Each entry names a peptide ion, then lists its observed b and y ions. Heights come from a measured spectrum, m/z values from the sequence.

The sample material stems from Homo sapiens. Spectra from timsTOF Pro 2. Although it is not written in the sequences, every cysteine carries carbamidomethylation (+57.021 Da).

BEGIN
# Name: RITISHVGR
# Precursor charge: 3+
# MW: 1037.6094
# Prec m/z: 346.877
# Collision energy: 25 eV
286.182/0.55 [b_5^2+]; 331.209/0.63 [y_3]
371.240/1.00 [b_3]; 468.268/0.37 [y_4]
484.324/0.78 [b_4]; 555.300/0.73 [y_5]
571.356/0.69 [b_5]; 769.432/0.53 [y_7]
807.484/0.34 [b_7]
END

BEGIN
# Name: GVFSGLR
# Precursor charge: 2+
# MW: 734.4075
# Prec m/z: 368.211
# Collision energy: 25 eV
304.166/0.20 [b_3]; 345.224/0.55 [y_3]
391.198/0.55 [b_4]; 432.257/0.66 [y_4]
561.303/0.58 [b_6]; 579.325/1.00 [y_5]
678.393/0.49 [y_6]
END

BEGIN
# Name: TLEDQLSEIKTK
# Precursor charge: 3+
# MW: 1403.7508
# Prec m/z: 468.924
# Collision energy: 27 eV
344.182/0.44 [b_3]; 409.753/0.41 [y_7^2+]
459.209/0.10 [b_4]; 473.782/1.00 [y_8^2+]
489.340/0.30 [y_4]; 531.295/0.44 [y_9^2+]
587.267/0.24 [b_5]; 595.817/0.20 [y_10^2+]
618.382/0.19 [y_5]; 652.359/0.17 [y_11^2+]
700.351/0.13 [b_6]; 705.414/0.59 [y_6]
818.498/0.21 [y_7]; 946.557/0.04 [y_8]
1061.584/0.16 [y_9]; 1190.626/0.09 [y_10]
END

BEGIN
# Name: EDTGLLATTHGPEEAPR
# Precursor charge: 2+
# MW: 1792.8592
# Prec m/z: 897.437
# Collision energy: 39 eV
343.209/0.62 [y_3]; 516.230/1.00 [b_5]
629.314/0.42 [b_6]; 698.347/0.46 [y_6]
700.351/0.33 [b_7]; 755.368/0.37 [y_7]
801.399/0.78 [b_8]; 892.427/0.37 [y_8]
993.475/0.58 [y_9]; 1094.522/0.27 [y_10]
1096.527/0.92 [b_11]; 1165.560/0.40 [y_11]
END

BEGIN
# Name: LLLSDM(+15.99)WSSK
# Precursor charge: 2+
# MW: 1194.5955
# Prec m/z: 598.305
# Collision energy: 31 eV
234.145/0.33 [y_2]; 321.177/0.23 [y_3]
340.259/0.24 [b_3]; 507.256/0.26 [y_4]
542.318/0.20 [b_5]; 654.292/0.36 [y_5]
769.319/0.35 [y_6]; 856.351/0.39 [y_7]
875.433/0.14 [b_7]; 969.435/1.00 [y_8]
1082.519/0.14 [y_9]
END